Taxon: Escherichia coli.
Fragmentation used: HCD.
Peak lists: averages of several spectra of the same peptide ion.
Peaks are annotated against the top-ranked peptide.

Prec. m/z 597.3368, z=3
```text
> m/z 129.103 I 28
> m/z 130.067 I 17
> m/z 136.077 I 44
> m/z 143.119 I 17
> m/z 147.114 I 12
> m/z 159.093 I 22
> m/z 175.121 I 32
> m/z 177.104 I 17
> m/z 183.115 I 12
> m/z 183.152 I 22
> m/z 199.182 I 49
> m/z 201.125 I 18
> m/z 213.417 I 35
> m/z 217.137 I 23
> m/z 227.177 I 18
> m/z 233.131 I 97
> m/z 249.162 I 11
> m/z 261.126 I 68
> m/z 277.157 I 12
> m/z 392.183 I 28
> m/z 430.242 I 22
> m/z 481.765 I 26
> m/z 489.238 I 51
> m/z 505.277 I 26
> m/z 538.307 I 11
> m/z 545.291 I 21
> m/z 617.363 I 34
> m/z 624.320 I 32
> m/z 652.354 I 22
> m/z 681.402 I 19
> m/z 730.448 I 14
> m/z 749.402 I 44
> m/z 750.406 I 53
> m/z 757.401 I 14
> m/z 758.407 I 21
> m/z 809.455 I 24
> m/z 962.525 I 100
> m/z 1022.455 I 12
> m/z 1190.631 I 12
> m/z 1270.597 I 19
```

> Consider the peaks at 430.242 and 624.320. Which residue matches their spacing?
The gap is 194.078, which matches histidine (H) with carbamidomethylation, residue mass 194.080.

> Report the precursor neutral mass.
The calculation (m/z − 1.00728) × 3 returns 1788.989 Da.

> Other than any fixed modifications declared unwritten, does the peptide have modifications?
Yes. What should be reported: carbamidomethylation on H11.

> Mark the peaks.
136.08 -> Y immonium; 175.12 -> y1; 199.18 -> a2; 227.18 -> b2; 392.18 -> int. YLD; 430.24 -> y4; 481.77 -> y8++; 489.24 -> int. PYLD; 538.31 -> y9++; 624.32 -> y5; 652.35 -> y11++; 962.53 -> y8; 1190.63 -> y10

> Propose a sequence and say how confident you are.
ILPYLDIPLQH[Carbamidomethyl]ASPR
Estimated probability: 0.99

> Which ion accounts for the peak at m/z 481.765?
m/z 481.765 is assigned as y8++, that is, the last 8 residues (PLQHASPR), charge 2+.

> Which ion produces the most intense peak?
The annotation at m/z 962.525 is y8, which stands for the last 8 residues (PLQHASPR), charge 1+.

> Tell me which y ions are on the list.
y1, y4, y5, y8, y9, y10 and y11.

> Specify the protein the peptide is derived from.
Ribosomal protein uS12 methylthiotransferase RimO (rimO, P0AEI4), residues 256 to 270.